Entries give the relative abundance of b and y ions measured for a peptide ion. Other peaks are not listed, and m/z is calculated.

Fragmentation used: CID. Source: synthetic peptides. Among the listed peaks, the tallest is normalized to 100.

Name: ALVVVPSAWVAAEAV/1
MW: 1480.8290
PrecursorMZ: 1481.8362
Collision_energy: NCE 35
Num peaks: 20
460.240 1 y5+
482.334 1 b5+
559.309 1 y6+
579.386 1 b6+
666.419 2 b7+
737.456 3 b8+
745.388 4 y7+
816.425 1 y8+
903.457 1 y9+
923.535 17 b9+
1000.510 29 y10+
1022.603 19 b10+
1093.641 15 b11+
1099.578 7 y11+
1164.678 23 b12+
1198.647 2 y12+
1293.720 63 b13+
1297.715 3 y13+
1364.757 100 b14+
1410.799 3 y14+

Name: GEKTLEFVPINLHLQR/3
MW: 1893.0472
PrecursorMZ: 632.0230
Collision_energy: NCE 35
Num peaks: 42
187.071 1 b2+
265.153 1 b5++
277.164 5 y4++
303.178 4 y2+
315.166 3 b3+
329.674 1 b6++
333.706 1 y5++
390.727 6 y6++
403.208 1 b7++
416.214 14 b4+
416.262 14 y3+
447.269 1 y7++
452.742 3 b8++
495.796 100 y8++
501.269 5 b9++
529.298 6 b5+
545.330 8 y9++
553.320 18 y4+
557.811 1 b10++
614.832 4 b11++
658.341 8 b6+
666.405 7 y5+
671.374 3 b12++
683.385 16 y11++
739.904 26 b13++
739.928 26 y12++
780.448 19 y6+
790.451 32 y13++
796.446 5 b14++
805.409 13 b7+
854.499 6 y14++
860.475 4 b15++
893.532 4 y7+
904.477 27 b8+
990.584 52 y8+
1001.530 1 b9+
1089.653 1 y9+
1114.614 2 b10+
1228.657 1 b11+
1236.721 1 y10+
1341.741 1 b12+
1365.764 1 y11+

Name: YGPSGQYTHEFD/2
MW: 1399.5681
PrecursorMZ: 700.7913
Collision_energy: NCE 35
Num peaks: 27
221.092 1 b2+
281.113 6 y2+
318.145 1 b3+
405.177 2 b4+
406.167 1 y6++
410.156 2 y3+
462.198 2 b5+
470.196 1 y7++
496.217 1 b9++
542.223 1 y9++
547.215 13 y4+
560.738 13 b10++
590.749 100 y10++
619.260 20 y11++
634.273 47 b11++
648.262 12 y5+
753.320 4 b7+
811.326 15 y6+
854.368 3 b8+
939.384 4 y7+
991.427 7 b9+
996.406 16 y8+
1083.438 6 y9+
1120.469 11 b10+
1180.491 4 y10+
1237.512 3 y11+
1267.538 1 b11+

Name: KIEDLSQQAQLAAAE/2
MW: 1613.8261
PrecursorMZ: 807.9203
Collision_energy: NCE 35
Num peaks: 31
242.186 1 b2+
290.135 4 y3+
361.172 6 y4+
371.229 3 b3+
474.256 6 y5+
486.256 4 b4+
507.267 1 b9++
571.296 2 b10++
599.340 20 b5+
602.314 7 y6+
627.838 5 b11++
663.357 22 b12++
673.352 7 y7+
686.372 10 b6+
698.875 81 b13++
734.394 100 b14++
801.410 1 y8+
814.430 5 b7+
929.469 5 y9+
942.489 13 b8+
1013.526 17 b9+
1016.501 11 y10+
1129.585 2 y11+
1141.585 17 b10+
1244.612 2 y12+
1254.669 21 b11+
1325.706 23 b12+
1373.654 1 y13+
1396.743 8 b13+
1467.780 1 b14+
1486.738 1 y14+

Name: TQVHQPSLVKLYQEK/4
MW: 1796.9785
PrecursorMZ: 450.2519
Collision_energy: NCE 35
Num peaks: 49
147.113 3 y1+
202.611 3 y3++
230.114 42 b2+
233.624 3 b4++
270.157 1 y6+++
276.155 3 y2+
284.142 1 y4++
297.653 23 b5++
303.180 1 y7+++
329.182 5 b3+
340.684 13 y5++
340.874 13 y8+++
346.180 1 b6++
373.549 3 b10+++
402.236 2 y10+++
404.214 11 y3+
404.732 11 y6++
411.243 4 b11+++
454.266 2 y7++
465.598 1 b12+++
466.241 16 b4+
490.609 41 y12+++
495.772 1 b9++
508.284 5 b13+++
510.808 20 y8++
551.298 8 b14+++
554.324 13 y9++
559.819 6 b10++
566.318 24 y14+++
567.277 19 y4+
594.299 13 b5+
602.850 100 y10++
616.362 2 b11++
666.880 19 y11++
680.361 11 y5+
691.352 1 b6+
697.893 1 b12++
735.409 4 y12++
761.922 4 b13++
778.384 1 b7+
784.943 1 y13++
808.456 2 y6+
826.444 1 b14++
848.973 1 y14++
891.468 1 b8+
907.525 1 y7+
990.537 2 b9+
1020.609 1 y8+
1107.641 1 y9+

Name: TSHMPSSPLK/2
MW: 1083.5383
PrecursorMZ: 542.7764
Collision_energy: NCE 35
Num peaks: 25
189.087 1 b2+
260.197 1 y2+
266.160 1 y5++
277.623 1 b5++
321.139 1 b6++
326.146 19 b3+
357.250 4 y3+
364.655 1 b7++
380.207 1 y7++
413.182 2 b8++
444.282 1 y4+
448.737 100 y8++
457.186 23 b4+
469.724 1 b9++
492.253 9 y9++
531.314 1 y5+
554.239 1 b5+
628.366 83 y6+
641.271 1 b6+
728.303 2 b7+
759.407 32 y7+
825.356 1 b8+
896.466 4 y8+
938.440 6 b9+
983.498 1 y9+

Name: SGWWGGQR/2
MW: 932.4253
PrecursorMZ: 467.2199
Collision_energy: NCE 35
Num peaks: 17
145.061 1 b2+
175.119 3 y1+
209.114 1 y4++
302.154 1 y5++
303.178 3 y2+
331.140 54 b3+
360.199 14 y3+
395.193 74 y6++
417.220 83 y4+
423.704 4 y7++
517.219 28 b4+
574.241 8 b5+
603.300 100 y5+
631.262 1 b6+
759.321 3 b7+
789.379 5 y6+
846.401 1 y7+

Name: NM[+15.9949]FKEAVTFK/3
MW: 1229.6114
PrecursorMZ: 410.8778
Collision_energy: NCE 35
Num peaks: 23
147.113 8 y1+
198.118 8 y3++
247.652 13 y4++
262.086 25 b2+
269.128 8 b4++
283.171 9 y5++
294.181 12 y2+
333.649 9 b5++
369.168 38 b6++
395.229 89 y3+
409.154 1 b3+
418.702 10 b7++
485.274 100 y8++
494.297 50 y4+
537.249 7 b4+
542.760 12 b9++
565.334 19 y5+
666.292 5 b5+
694.377 6 y6+
737.329 8 b6+
836.397 1 b7+
937.445 1 b8+
969.540 1 y8+

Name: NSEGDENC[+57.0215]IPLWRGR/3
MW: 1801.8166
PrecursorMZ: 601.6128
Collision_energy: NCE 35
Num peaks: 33
175.119 1 y1+
194.624 1 y3++
202.082 6 b2+
232.140 1 y2+
287.664 1 y4++
331.125 5 b3+
344.206 1 y5++
388.146 1 b4+
388.242 1 y3+
392.732 17 y6++
449.275 4 y7++
503.173 2 b5+
529.290 8 y8++
574.321 2 y4+
586.311 9 y9++
632.216 1 b6+
650.833 19 y10++
687.405 1 y5+
708.346 12 y11++
736.857 100 y12++
746.259 1 b7+
784.458 2 y6+
786.349 1 b13++
801.378 83 y13++
814.860 1 b14++
844.894 8 y14++
897.542 1 y7+
906.289 1 b8+
1019.373 1 b9+
1057.572 1 y8+
1116.426 1 b10+
1415.590 1 b12+
1415.685 1 y11+

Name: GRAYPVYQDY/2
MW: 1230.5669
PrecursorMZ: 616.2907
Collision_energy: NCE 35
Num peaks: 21
182.081 4 y1+
214.130 1 b2+
273.145 1 b5++
285.167 1 b3+
297.108 17 y2+
404.211 5 b7++
425.167 12 y3+
448.230 40 b4+
468.240 7 b8++
525.754 100 b9++
545.283 4 b5+
588.230 35 y4+
644.352 47 b6+
687.298 3 y5+
784.351 29 y6+
807.415 28 b7+
935.473 37 b8+
947.415 1 y7+
1018.452 2 y8+
1050.500 13 b9+
1174.553 1 y9+

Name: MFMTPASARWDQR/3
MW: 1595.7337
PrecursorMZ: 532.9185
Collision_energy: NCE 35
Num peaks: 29
152.092 1 y2++
175.119 1 y1+
279.116 13 b2+
302.646 1 y4++
303.178 9 y2+
380.696 1 y5++
410.157 3 b3+
416.215 1 y6++
418.204 1 y3+
495.249 2 y8++
497.236 3 b9++
511.204 10 b4+
543.776 12 y9++
590.276 1 b10++
594.299 21 y10++
604.284 1 y4+
608.257 1 b5+
647.789 6 b11++
659.820 100 y11++
679.294 1 b6+
711.818 1 b12++
733.354 33 y12++
760.385 1 y5+
766.326 1 b7+
831.422 1 y6+
837.363 1 b8+
918.454 1 y7+
993.464 1 b9+
1086.544 1 y9+

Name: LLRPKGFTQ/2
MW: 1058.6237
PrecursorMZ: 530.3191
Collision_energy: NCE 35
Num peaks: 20
227.175 10 b2+
248.124 37 y2+
333.227 2 b6++
339.184 1 y6++
383.277 100 b3+
395.193 4 y3+
406.761 10 b7++
417.235 19 y7++
452.214 4 y4+
457.285 50 b8++
473.777 23 y8++
480.329 5 b4+
580.309 3 y5+
608.424 54 b5+
665.446 19 b6+
677.362 85 y6+
812.514 90 b7+
833.463 29 y7+
913.562 60 b8+
946.547 3 y8+

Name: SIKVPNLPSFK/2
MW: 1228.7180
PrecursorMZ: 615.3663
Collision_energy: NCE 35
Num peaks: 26
201.123 1 b2+
263.173 1 b5++
294.181 1 y2+
296.179 1 y5++
329.218 6 b3+
353.200 1 y6++
381.213 1 y3+
401.727 2 y7++
428.287 48 b4+
451.261 1 y8++
478.266 9 y4+
515.308 45 y9++
525.340 1 b5+
542.313 1 b10++
571.850 1 y10++
591.350 1 y5+
639.382 1 b6+
705.393 1 y6+
752.466 3 b7+
802.446 100 y7+
849.519 1 b8+
901.514 28 y8+
936.551 1 b9+
1029.609 6 y9+
1083.620 1 b10+
1142.693 1 y10+